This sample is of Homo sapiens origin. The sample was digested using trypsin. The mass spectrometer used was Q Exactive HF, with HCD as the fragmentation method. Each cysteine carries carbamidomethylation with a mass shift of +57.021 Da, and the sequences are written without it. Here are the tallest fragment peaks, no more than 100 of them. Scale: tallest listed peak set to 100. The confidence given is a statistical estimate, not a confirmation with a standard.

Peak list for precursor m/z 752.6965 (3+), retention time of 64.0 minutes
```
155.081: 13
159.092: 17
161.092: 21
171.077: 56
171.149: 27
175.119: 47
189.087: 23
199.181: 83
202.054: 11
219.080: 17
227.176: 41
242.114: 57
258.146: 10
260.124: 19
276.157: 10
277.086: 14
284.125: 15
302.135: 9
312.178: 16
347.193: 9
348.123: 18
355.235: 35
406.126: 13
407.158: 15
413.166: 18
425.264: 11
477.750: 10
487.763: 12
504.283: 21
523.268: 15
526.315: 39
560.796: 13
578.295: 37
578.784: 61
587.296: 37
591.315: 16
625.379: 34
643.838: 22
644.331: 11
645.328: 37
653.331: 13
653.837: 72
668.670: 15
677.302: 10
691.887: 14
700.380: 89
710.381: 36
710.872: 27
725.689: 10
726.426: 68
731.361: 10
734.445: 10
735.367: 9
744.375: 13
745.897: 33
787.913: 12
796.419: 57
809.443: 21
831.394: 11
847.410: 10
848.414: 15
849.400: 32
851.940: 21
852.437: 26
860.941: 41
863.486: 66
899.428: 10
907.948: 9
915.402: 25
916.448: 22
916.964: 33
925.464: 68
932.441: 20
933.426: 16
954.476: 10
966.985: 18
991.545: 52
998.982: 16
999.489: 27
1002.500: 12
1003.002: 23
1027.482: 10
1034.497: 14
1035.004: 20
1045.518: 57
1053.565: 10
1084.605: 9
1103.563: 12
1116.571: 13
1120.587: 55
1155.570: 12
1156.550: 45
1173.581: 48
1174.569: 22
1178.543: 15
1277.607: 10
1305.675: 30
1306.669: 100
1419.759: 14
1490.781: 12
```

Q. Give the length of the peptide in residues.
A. A total of 19 residues.

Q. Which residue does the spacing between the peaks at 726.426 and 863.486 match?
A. The spacing of 137.060 matches histidine (H), whose residue mass is 137.059.

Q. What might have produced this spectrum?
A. STAM(+15.99)EETAIWEQHTVTLHR
Confidence: 99%
Alternatives: n/a

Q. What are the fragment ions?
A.
| m/z | ion |
|---|---|
| 159.092 | W immonium |
| 161.092 | a2 |
| 171.077 | b2-H2O |
| 175.119 | y1 |
| 189.087 | b2 |
| 219.080 | int AM(+15.99) |
| 242.114 | b3-H2O |
| 260.124 | b3 |
| 277.086 | int M(+15.99)E |
| 284.125 | int ETA-H2O |
| 302.135 | int ETA |
| 312.178 | y2 |
| 348.123 | int AM(+15.99)E |
| 406.126 | int M(+15.99)EE |
| 407.158 | b4 |
| 425.264 | y3 |
| 487.763 | y8-NH3^2 |
| 526.315 | y4 |
| 560.796 | y9^2 |
| 625.379 | y5 |
| 645.328 | y10-NH3^2 |
| 653.837 | y10^2 |
| 710.381 | y11^2 |
| 726.426 | y6 |
| 731.361 | precursor-CH4SO^3 |
| 745.897 | y12^2 |
| 787.913 | y13-NH3^2 |
| 796.419 | y13^2 |
| 851.940 | y14-H2O^2 |
| 852.437 | y14-NH3^2 |
| 860.941 | y14^2 |
| 863.486 | y7 |
| 925.464 | y15^2 |
| 966.985 | y16-CH4SO^2 |
| 991.545 | y8 |
| 998.982 | y16^2 |
| 999.489 | y16^2 isotope |
| 1002.500 | y17-CH4SO^2 |
| 1003.002 | y17-CH4SO^2 isotope |
| 1034.497 | y17^2 |
| 1035.004 | y17^2 isotope |
| 1103.563 | y9-NH3 |
| 1120.587 | y9 |
| 1306.669 | y10 |
| 1419.759 | y11 |
| 1490.781 | y12 |

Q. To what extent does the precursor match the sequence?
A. By calculation the m/z is 752.6953, which means an error of +1.6 ppm.

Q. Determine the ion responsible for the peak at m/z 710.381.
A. m/z 710.381 is assigned as y11^2, that is, the last 11 residues (IWEQHTVTLHR), charge 2+.